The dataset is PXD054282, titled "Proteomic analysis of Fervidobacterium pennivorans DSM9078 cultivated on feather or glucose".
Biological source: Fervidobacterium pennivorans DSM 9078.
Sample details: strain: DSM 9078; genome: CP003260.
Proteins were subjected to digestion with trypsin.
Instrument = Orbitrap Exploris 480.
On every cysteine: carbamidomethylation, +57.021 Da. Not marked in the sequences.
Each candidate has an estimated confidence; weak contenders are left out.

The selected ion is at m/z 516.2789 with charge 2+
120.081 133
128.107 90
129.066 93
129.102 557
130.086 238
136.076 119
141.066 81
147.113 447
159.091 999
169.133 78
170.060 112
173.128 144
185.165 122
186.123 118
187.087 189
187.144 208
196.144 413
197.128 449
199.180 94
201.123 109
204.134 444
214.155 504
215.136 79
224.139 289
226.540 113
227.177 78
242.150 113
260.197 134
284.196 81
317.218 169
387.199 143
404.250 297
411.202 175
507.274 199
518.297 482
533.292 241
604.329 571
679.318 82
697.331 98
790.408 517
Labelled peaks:
m/z 147.11: y1 +K
m/z 204.13: y2 +G
m/z 317.22: y3 +L
m/z 404.25: y4 +S
m/z 533.29: y5 +E
m/z 604.33: y6 +A
m/z 790.41: y7 +W
m/z 242.15: b2 +QL
m/z 129.10: y1-H2O
m/z 130.09: y1-NH3
m/z 186.12: y2-H2O
m/z 387.20: y7-NH3(2+)
m/z 224.14: b2-H2O
m/z 411.20: b3-NH3
m/z 697.33: b6-H2O
m/z 214.16: a2
m/z 507.27: prec-H2O(2+)
m/z 173.13: internal-SL-CO
m/z 201.12: internal-SL
m/z 159.09: Imm-W
Candidate: QLWAESLGK (very strong, 99%)
Modified residues: none
Molecular formula: C47H74N12O14
Monoisotopic mass: 1030.5447 Da
Error: -1.5 ppm
Share of listed intensity explained: 66%
Backbone bonds with an ion: 7 of 8
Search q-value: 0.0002
Source protein: Glucose-6-phosphate isomerase (pgi, H9UDI4)
Residues: 278-286
Organism: Fervidobacterium pennivorans
Measured neutral mass: 1030.543 Da
Order taken from the database: Q1-L2